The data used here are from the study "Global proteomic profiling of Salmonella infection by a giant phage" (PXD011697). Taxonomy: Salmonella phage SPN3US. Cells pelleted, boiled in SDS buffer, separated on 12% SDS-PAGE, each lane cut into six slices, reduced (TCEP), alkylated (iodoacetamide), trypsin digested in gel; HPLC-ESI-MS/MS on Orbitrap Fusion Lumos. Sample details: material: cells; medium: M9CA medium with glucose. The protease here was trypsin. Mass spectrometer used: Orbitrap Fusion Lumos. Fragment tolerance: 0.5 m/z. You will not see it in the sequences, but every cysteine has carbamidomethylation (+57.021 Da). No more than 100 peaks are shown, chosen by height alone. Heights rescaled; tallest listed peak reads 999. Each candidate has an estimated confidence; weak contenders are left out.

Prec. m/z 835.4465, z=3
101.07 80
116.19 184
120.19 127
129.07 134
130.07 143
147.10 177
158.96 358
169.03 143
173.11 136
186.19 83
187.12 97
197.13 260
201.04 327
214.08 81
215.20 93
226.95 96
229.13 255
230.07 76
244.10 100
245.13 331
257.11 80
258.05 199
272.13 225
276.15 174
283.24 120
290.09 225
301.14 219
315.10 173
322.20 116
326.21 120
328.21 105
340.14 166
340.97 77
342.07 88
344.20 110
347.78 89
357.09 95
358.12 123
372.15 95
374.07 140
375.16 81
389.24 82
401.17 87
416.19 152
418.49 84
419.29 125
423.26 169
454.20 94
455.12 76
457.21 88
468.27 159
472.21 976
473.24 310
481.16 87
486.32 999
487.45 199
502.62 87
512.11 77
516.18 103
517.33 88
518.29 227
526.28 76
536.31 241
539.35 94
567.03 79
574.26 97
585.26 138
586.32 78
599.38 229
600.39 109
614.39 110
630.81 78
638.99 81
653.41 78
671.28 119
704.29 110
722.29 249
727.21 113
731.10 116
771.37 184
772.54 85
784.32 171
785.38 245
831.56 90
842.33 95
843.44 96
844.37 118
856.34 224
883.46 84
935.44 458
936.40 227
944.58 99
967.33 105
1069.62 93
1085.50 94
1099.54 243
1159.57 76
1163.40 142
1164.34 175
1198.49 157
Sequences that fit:
1. AIHTLWNVLDE[+14.0157]LDQAWLPVEK | 70%
2. AIHTLWNVLDELDQAWLPVE[+14.0157]K | 5%
3. another sequence or form | 25%
Ion assignments for the leading candidate: y1 (147.10), y2 (276.15), y3 (375.16), y4 (472.21), y5 (585.26), y6 (771.37), y7 (842.33), y9 (1085.50), y10 (1198.49), y11 2+ (671.28), y13 2+ (785.38), b3 (322.20), b4 (423.26), b5 (536.31), b6 (722.29), b8 (935.44), b8 2+ (468.27), y1-H2O (129.07), y1-NH3 (130.07), y2-H2O (258.05), y3-NH3 (358.12), y4-H2O (454.20), b5-H2O (518.29), b6-H2O (704.29), imm W (158.96), y4 iso1 (473.24), y6 iso1 (772.54), b8 iso1 (936.40)